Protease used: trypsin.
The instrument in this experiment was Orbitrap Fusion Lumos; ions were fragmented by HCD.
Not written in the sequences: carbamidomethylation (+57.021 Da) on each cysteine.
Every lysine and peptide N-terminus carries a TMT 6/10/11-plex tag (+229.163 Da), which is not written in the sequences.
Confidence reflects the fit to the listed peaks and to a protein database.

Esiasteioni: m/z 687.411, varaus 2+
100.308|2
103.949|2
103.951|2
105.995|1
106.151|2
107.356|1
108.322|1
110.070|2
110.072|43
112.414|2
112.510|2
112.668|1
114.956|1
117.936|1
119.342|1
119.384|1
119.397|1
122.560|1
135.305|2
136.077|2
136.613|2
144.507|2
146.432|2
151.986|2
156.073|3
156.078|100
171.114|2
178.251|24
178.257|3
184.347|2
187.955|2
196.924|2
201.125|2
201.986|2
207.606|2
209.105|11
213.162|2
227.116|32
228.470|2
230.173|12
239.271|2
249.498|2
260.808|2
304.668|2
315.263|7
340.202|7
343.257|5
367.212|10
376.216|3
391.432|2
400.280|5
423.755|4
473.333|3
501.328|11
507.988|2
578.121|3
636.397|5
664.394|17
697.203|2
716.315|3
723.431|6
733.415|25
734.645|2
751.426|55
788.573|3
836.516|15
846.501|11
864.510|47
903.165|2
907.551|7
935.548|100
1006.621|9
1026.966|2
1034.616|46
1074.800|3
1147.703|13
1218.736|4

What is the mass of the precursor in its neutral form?
1372.807 Da, found by subtracting 1.00728 from the m/z and multiplying the difference by 2.

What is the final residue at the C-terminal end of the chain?
Histidine (H)

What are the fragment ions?
- 156.078: y1
- 227.116: y2
- 340.202: y3
- 343.257: b1
- 400.280: b2
- 501.328: b3
- 664.394: b4
- 751.426: b5
- 864.510: b6
- 935.548: b7
- 1034.616: b8
- 1147.703: b9
- 1218.736: b10
- 209.105: y2-H2O
- 733.415: b5-H2O
- 846.501: b6-H2O
- 315.263: a1
- 473.333: a3
- 636.397: a4
- 723.431: a5
- 836.516: a6
- 907.551: a7
- 1006.621: a8
- 171.114: internal AV
- 201.125: internal SL
- 213.162: internal VL
- 110.072: immonium H
- 136.077: immonium Y
- 230.173: intact tag

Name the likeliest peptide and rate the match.
IGTYSLAVLAH
Certainty: 99%